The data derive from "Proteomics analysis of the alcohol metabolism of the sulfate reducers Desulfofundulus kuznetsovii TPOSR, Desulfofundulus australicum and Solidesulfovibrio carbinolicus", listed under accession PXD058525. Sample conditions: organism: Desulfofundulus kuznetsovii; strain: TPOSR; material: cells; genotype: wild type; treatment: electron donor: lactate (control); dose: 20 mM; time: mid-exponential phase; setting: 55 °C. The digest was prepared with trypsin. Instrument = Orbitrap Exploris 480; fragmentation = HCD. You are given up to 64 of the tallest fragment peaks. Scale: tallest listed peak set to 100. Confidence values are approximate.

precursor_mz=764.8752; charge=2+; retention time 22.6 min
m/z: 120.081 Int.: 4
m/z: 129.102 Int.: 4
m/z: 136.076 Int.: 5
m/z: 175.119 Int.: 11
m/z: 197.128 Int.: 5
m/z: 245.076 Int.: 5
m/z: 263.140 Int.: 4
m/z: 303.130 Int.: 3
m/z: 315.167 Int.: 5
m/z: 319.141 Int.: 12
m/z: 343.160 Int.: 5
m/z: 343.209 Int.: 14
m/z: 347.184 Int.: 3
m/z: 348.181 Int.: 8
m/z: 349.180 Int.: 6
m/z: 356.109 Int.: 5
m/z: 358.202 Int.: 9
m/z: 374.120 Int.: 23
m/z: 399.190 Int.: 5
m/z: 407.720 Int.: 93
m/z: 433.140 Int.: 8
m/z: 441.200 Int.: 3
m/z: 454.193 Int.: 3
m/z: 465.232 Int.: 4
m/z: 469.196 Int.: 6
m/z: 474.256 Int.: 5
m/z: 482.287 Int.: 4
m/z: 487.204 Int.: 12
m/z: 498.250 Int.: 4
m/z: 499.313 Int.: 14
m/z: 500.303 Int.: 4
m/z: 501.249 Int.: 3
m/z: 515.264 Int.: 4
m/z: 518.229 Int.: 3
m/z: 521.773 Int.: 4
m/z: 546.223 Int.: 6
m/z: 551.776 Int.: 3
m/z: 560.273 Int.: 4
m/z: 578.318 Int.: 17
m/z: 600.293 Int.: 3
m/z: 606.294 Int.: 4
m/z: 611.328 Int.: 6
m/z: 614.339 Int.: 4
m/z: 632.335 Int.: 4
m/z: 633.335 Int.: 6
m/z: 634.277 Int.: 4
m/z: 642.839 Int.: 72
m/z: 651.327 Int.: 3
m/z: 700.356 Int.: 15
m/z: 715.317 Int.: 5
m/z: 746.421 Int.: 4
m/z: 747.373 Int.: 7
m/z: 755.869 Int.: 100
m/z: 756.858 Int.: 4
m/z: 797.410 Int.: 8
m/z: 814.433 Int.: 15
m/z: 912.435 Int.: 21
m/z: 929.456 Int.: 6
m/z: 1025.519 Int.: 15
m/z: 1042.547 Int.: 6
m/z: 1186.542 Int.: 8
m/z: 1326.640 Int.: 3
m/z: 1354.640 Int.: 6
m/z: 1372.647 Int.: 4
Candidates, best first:
#1 EDEIIDWERPAR (99%)
Modifications: none
Monoisotopic mass: 1527.7318 Da
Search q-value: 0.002
Source protein: Methionyl-tRNA formyltransferase (fmt, A0A1M6BPJ3)
Location: 207-218
Stretches of unproven order: W7-E8, P10-A11
Peak labels:
175.12,y1
245.08,b2
343.21,y3
356.11,b3-H2O
374.12,b3
407.72,y6++
465.23,y7++
469.20,b4-H2O
482.29,y4-NH3
487.20,b4
499.31,y4
521.77,y8++
578.32,y9++
600.29,b5
611.33,y5-NH3
642.84,y10++
700.36,y11++
715.32,b6
755.87,prec-H2O++
797.41,y6-NH3
814.43,y6
912.44,y7-NH3
929.46,y7
1025.52,y8-NH3
1042.55,y8
1186.54,b9
1326.64,a11
1354.64,b11